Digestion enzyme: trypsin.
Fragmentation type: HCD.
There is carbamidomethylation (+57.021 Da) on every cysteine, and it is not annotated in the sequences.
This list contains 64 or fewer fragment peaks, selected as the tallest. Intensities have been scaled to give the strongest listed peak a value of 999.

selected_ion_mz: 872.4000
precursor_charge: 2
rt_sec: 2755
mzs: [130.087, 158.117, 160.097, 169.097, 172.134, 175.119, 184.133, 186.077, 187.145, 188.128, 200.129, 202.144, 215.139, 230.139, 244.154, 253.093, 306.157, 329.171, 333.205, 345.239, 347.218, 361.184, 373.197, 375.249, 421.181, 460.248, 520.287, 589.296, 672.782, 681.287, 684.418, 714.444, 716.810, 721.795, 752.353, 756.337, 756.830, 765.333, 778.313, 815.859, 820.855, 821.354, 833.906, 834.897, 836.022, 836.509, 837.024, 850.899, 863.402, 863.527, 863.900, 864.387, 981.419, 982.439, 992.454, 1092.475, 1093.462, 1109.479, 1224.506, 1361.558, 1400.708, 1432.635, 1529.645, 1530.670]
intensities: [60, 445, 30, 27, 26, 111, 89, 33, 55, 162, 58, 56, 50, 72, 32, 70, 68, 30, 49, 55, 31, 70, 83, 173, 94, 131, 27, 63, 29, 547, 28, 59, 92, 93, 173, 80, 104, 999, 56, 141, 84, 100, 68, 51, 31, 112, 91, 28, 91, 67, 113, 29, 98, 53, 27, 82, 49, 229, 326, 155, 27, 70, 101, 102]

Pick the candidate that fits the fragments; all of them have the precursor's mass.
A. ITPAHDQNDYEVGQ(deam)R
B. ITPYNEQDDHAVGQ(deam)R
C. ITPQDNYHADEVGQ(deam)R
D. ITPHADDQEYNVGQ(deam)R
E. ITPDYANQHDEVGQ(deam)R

A
Matching b and y ions: 18 for A, 10 for B, 10 for C, 12 for D and 10 for E.

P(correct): 99%
Interpreted peaks: 765.333 (y13²⁺); 681.287 (y11²⁺); 1224.506 (y10); 1109.479 (y9); 752.353 (y6); 1361.558 (y11); 815.859 (y14²⁺); 460.248 (y4); 863.900 (precursor-NH3²⁺); 175.119 (y1); 756.830 (y13-NH3²⁺); 1529.645 (y13); 981.419 (y8); 421.181 (int. PAHD); 716.810 (y12²⁺); 863.402 (precursor-H2O²⁺); 1092.475 (y9-NH3); 756.337 (y13-H2O²⁺); 253.093 (int. HD); 361.184 (y3); 1432.635 (y12); 306.157 (int. PAH); 589.296 (y5); 187.145 (a2); 215.139 (b2); 672.782 (y11-NH3²⁺); 992.454 (b9); 520.287 (b5); 169.097 (int. PA)